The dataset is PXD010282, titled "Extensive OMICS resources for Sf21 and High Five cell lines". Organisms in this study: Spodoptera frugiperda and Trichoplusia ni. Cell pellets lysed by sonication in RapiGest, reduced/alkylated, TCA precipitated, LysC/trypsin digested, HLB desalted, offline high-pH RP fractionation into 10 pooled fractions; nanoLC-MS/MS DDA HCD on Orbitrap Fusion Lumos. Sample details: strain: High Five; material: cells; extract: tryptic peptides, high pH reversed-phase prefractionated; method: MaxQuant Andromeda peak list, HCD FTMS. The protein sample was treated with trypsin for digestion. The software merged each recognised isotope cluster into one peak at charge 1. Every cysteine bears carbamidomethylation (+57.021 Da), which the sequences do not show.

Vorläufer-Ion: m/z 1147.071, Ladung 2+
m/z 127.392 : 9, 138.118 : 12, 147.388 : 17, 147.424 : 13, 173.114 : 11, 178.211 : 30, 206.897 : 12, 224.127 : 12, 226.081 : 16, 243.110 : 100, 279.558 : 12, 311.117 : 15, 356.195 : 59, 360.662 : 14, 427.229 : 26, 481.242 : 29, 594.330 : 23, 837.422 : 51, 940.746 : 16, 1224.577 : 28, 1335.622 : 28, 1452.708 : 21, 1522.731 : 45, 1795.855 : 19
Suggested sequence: NQLAASSVAVQGSGWGWLGYNK, 0.90
Mods: none | Formula: C103H153N29O31 | Calculated mass: 2292.1287 Da | Explained intensity: 69% | Backbone bonds with an ion: 9 of 21 | From protein: Superoxide dismutase (LOC113508859, A0A7E5X3N0) | Taxon: Trichoplusia ni | Measured neutral mass: 2292.127 Da
Interpreted peaks: 243.110 (b2) | 356.195 (b3) | 837.422 (y7) | 1522.731 (y14) | 481.242 (y4) | 1224.577 (y11) | 1335.622 (y12-17) | 427.229 (b4) | 594.330 (y5) | 1795.855 (y17) | 226.081 (b2-17)